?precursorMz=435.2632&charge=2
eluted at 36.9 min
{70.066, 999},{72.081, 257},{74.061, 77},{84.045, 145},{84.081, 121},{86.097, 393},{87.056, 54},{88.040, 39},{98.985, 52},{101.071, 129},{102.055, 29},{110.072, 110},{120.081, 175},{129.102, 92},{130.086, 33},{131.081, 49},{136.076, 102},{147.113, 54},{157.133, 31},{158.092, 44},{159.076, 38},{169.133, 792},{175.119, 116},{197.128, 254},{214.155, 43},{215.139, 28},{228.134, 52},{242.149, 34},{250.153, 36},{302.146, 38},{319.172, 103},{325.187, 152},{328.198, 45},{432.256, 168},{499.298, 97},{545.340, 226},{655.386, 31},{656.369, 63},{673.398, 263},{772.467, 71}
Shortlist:
1. PVQLISGR, probability 99%
PTMs: none
Formula: C38H68N12O11
Intensity explained: 78%
Cleavages seen: 6 of 7
Source protein: Enoyl reductase (ER) domain-containing protein (LOC127357745, A0A8P4GNS5)
Residues: 350-357
Measured neutral mass: 868.512 Da
Residues the ladder does not order: S6-G7
Peak assignments:
mz,ion
175.119,y1 +R
319.172,y3 +SG
432.256,y4 +I
545.340,y5 +L
673.398,y6 +Q
772.467,y7 +V
197.128,b2 +PV
325.187,b3 +Q
158.092,y1-NH3
302.146,y3-NH3
655.386,y6-H2O
656.369,y6-NH3
328.198,y6-H2O++
169.133,a2
214.155,int(QL-CO)
228.134,int(VQ)
242.149,int(QL)
70.066,immonium P
72.081,immonium V
84.045,immonium Q-NH3
86.097,immonium L/I
101.071,immonium Q

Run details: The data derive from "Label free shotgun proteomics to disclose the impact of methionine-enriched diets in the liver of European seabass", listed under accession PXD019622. Species: Dicentrarchus labrax. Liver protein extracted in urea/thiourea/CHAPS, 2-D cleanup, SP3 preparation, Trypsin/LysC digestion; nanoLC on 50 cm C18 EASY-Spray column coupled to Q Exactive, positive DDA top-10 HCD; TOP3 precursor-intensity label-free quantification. Proteolytic enzyme: trypsin. MS used: Q Exactive.